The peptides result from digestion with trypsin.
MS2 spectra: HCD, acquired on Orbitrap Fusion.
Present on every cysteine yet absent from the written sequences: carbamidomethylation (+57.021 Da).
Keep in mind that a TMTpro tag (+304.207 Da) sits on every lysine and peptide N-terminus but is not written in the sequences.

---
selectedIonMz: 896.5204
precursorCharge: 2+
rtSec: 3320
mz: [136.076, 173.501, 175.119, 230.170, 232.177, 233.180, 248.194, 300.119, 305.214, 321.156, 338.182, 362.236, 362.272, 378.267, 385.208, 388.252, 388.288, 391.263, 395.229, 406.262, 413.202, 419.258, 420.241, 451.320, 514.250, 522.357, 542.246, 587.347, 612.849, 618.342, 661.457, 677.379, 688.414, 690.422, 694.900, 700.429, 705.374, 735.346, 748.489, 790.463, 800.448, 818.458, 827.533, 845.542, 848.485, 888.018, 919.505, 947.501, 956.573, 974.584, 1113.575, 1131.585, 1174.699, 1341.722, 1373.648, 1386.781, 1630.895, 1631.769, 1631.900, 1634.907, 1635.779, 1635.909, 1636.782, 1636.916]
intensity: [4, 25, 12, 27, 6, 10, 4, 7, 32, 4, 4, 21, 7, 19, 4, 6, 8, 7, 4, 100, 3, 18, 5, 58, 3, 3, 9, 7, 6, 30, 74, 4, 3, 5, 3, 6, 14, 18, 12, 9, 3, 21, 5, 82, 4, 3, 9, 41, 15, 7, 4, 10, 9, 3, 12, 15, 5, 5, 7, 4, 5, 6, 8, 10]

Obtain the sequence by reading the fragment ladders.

Precursor at m/z 896.5204 and 2+, hence neutral mass 1791.026 Da.

y ions, from the C-terminus, starting at water plus a proton (19.018):
y1 451.320: +432.302 = K(+304.21)
y3 661.457: +210.137 = a mass that would fit L/I + P
y4 748.489: +87.032 = S
y5 845.542: +97.053 = P
y6 974.584: +129.042 = E
y8 1174.699: +200.115 = a mass that would fit L/I + S, or T + V
y10 1386.781: +212.082 = a mass that would fit D + P
Gap between the last y ion and the whole peptide (MH+): 405.25 = T with the terminal +304.21

Reading from the N-terminal end, the b series starts at a proton (1.007):
b1 406.262: +405.255 = T with the terminal +304.21
b3 618.342: +212.080 = a mass that would fit D + P
b4 705.374: +87.032 = S
b5 818.458: +113.084 = L/I
b6 947.501: +129.043 = E
b8 1131.585: +184.084 = a mass that would fit P + S
b10 1341.722: +210.137 = a mass that would fit L/I + P
Subtract the last b ion from the whole peptide (MH+, less water): 432.30 = K(+304.21)

Partial sequence: T<212.080>SLEPS<210.137>K. Leu and Ile weigh the same, so both are written L.

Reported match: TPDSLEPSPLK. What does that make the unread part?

Gap 212.080 -> PD (212.080)
Gap 210.137 -> PL (210.137)
Whole peptide: calculated 1791.028 Da, measured 1791.026.

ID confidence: 99%
Interpreted peaks:
mz,ion
451.320,y1
661.457,y3
748.489,y4
845.542,y5
974.584,y6
1174.699,y8
1386.781,y10
406.262,b1
618.342,b3
705.374,b4
818.458,b5
947.501,b6
1131.585,b8
1341.722,b10
827.533,y5-H2O
956.573,y6-H2O
800.448,b5-H2O
1113.575,b8-H2O
378.267,a1
677.379,a4
790.463,a5
919.505,a6
300.119,internal PDS
395.229,internal PSPL
413.202,internal PDSL
542.246,internal PDSLE
305.214,cleaved tag
Probably co-isolated: NPAIQNDFSYYR (2+), giving y1 175.119, y2 338.182, b3 587.347, b4 700.429, y5 735.346, y11 1373.648